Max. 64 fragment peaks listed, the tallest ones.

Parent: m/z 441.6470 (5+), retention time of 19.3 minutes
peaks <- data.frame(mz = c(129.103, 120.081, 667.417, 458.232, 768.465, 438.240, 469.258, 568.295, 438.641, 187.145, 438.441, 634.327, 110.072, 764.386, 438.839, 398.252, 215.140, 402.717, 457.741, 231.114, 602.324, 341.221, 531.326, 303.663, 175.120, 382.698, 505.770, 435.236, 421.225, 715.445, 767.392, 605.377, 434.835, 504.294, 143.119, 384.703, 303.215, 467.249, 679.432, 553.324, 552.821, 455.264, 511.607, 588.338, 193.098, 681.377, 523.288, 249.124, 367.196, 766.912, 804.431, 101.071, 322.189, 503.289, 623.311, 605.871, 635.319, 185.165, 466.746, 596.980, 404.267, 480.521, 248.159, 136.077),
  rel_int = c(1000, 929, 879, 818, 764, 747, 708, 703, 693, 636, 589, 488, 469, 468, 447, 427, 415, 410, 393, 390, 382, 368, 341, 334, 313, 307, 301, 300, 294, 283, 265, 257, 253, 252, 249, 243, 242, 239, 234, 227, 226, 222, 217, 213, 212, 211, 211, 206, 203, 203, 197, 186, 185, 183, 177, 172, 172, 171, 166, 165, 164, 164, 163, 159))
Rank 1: KGTISGKGELNNKISAHFFR
Assignment confidence: high
Also possible: none close
Molecular formula: C98H158N30O28; Calculated mass: 2203.1862 Da; Precursor error: +5.6 ppm; Share of listed intensity explained: 33%; Bonds covered: 8 of 19; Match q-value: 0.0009; Protein match: Phosphoribosylaminoimidazole-succinocarboxamide synthase (purC, A0A1M6IVI9); Protein positions: 40-59; Order not shown by the fragments: K1-I4, S5-K7, G8-N12, K13-I14, S15-A16
Interpreted peaks: 110.072 (imm(H)); 120.081 (imm(F)); 175.120 (y1); 303.663 (y4²⁺); 322.189 (y2); 382.698 (y6²⁺); 421.225 (b9-NH3²⁺); 438.240 (p-NH3⁵⁺); 438.441 (p-NH3⁵⁺ isotope); 438.641 (p-NH3⁵⁺ 2nd isotope); 438.839 (p-NH3⁵⁺ 3rd isotope); 469.258 (y3); 503.289 (y8²⁺); 511.607 (y13³⁺); 602.324 (y16³⁺); 764.386 (y6); 766.912 (y13²⁺)
Probably mixed in: ITLVNPPK, 2+, precursor 441.28. Ions: 215.140 (b2); 341.221 (y3); 455.264 (y4); 667.417 (y6); 768.465 (y7)

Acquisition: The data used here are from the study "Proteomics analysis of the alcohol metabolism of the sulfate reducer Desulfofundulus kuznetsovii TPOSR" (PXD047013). Sample source (organism): Desulfofundulus sp. TPOSR. Sample details: strain: TPOSR (DSM 110707); genome: GCF_011393055.1; material: cells; treatment: lactate (20 mM) as electron donor; time: mid-exponential phase. The protease used was trypsin. Spectra were acquired by HCD fragmentation; the instrument was Orbitrap Exploris 480.